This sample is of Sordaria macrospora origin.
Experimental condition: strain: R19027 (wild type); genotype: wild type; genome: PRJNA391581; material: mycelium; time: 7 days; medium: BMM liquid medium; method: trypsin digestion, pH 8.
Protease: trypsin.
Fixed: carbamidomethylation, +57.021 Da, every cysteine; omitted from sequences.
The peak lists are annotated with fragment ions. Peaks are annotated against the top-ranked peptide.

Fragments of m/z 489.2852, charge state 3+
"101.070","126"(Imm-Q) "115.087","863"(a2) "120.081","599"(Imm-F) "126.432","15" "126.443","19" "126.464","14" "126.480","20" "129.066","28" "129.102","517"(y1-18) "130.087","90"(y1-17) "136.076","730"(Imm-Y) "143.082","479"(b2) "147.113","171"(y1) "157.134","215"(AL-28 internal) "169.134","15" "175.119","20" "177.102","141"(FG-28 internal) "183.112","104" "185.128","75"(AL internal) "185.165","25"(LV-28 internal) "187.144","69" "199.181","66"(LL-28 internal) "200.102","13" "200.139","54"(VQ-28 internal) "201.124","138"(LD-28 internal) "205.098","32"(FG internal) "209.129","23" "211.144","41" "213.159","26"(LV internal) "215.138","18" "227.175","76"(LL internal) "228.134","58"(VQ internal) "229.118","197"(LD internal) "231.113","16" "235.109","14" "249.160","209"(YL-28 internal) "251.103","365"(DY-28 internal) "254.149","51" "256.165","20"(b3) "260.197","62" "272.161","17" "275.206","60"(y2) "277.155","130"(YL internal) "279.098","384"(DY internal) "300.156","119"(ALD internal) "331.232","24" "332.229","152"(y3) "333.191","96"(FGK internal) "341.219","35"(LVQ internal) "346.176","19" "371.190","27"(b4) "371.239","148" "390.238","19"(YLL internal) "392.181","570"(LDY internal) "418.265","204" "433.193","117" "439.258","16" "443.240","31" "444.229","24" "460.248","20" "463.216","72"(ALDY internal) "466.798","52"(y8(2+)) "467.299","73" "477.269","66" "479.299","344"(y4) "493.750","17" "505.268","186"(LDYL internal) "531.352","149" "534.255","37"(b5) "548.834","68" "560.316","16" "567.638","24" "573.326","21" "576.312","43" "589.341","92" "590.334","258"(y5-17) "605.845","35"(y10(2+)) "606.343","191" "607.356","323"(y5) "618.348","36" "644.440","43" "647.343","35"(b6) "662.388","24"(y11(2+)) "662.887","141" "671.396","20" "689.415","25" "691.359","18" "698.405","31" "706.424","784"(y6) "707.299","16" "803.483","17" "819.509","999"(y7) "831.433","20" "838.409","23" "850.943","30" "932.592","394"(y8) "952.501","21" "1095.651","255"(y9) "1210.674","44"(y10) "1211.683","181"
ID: AALDYLLVQFGKK
Certainty: high, 99%
Chemical formula: C70H112N16O18
Theoretical neutral mass: 1464.8341 Da
Error: -0.2 ppm
Matched intensity: 81%
Source protein: Transaldolase (SMACR_05032, A0A8S9A325)
Organism: Sordaria macrospora
Order not fixed by the main ion series: none